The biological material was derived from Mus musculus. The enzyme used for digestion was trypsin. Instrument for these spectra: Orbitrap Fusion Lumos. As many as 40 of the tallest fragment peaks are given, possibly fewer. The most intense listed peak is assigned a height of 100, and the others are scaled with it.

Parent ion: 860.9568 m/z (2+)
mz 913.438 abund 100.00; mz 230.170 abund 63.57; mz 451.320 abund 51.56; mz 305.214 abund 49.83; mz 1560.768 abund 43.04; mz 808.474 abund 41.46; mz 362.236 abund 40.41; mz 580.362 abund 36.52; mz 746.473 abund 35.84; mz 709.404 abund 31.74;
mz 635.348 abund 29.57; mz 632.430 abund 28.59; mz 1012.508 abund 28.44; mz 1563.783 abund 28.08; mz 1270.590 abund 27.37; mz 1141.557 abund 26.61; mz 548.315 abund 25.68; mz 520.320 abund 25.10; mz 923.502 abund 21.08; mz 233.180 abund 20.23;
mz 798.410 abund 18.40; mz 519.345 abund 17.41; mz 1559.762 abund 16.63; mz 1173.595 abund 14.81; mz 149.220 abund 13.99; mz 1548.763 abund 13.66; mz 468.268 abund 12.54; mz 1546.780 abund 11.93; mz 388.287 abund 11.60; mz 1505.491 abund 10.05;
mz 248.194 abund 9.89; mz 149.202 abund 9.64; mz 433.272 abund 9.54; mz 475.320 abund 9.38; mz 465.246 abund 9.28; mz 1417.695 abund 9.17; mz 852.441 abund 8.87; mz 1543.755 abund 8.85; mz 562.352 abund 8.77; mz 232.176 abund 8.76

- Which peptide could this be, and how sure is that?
  (+304.21)-GWSYDVEEK(+304.21) - 99%

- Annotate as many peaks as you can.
  305.214 [cleaved tag], 362.236 [b1], 451.320 [y1], 520.320 [a2], 548.315 [b2], 562.352 [y2-H2O], 580.362 [y2], 635.348 [b3], 709.404 [y3], 798.410 [b4], 808.474 [y4], 852.441 [precursor-NH3^2], 913.438 [b5], 923.502 [y5], 1012.508 [b6], 1141.557 [b7], 1173.595 [y7], 1270.590 [b8]

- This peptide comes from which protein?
  NADH dehydrogenase [ubiquinone] iron-sulfur protein 4, mitochondrial (Ndufs4, Q9CXZ1), residues 142 to 150.

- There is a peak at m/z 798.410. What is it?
  It is b4 at m/z 798.410: the first 4 residues (GWSY), charge 1+.

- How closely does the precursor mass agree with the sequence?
  Theoretical m/z 860.9555; mass error +1.5 ppm.

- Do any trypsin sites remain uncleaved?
  No site was missed.